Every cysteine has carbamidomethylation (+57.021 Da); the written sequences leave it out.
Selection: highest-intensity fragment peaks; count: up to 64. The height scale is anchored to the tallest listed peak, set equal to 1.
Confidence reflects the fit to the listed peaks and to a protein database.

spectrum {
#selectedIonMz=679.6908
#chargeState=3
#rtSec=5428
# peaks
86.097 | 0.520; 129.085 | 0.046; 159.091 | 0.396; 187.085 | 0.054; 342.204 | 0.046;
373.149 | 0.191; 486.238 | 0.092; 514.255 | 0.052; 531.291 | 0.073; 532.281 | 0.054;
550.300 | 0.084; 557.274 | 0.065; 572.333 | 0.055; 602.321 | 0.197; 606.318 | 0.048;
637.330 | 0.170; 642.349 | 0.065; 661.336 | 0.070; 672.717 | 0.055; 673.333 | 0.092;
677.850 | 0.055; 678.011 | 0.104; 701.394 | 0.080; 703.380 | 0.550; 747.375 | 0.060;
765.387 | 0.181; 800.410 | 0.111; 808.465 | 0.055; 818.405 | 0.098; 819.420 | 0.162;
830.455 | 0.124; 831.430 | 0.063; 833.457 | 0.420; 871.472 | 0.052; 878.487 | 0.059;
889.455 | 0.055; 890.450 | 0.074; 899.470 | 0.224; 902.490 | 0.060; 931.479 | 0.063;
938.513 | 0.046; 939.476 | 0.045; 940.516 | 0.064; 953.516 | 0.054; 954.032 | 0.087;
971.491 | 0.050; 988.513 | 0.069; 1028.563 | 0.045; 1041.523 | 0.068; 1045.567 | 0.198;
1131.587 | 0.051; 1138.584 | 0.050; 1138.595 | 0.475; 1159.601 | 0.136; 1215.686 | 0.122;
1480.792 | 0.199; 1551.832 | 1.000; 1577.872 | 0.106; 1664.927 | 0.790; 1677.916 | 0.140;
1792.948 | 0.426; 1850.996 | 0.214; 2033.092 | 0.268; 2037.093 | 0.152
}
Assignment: DAWIASRVPYLQSEVFR (99%)
Modified residues: none; Chemical formula: C94H141N25O26; Calculated monoisotopic mass: 2036.0480 Da; Cleavages seen: 11 of 16; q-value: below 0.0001; Protein: Imelysin-like domain-containing protein (PS683_02608, A0A5E6XE64); Stretches of unproven order: D1-A2, S6-R7, E14-R17
Labelled peaks:
86.10,imm L/I
159.09,imm W
373.15,b(3)
486.24,b(4)
532.28,y(4)-H2O
550.30,y(4)
557.27,b(5)
637.33,y(5)
747.38,y(6)-H2O
765.39,y(6)
800.41,b(7)
878.49,y(7)
899.47,b(8)
1041.52,y(8)
1138.58,y(9)
1159.60,b(10)
1480.79,y(12)
1551.83,y(13)
1664.93,y(14)
1851.00,y(15)

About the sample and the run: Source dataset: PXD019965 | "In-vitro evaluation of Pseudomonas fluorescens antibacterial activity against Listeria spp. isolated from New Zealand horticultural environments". Taxon: Pseudomonas fluorescens. The sample: material: cells; medium: BHI broth; time: 24 h growth; extract: whole-cell lysate, tryptic digest. Enzyme: trypsin. What were the spectra measured on? TripleTOF 6600.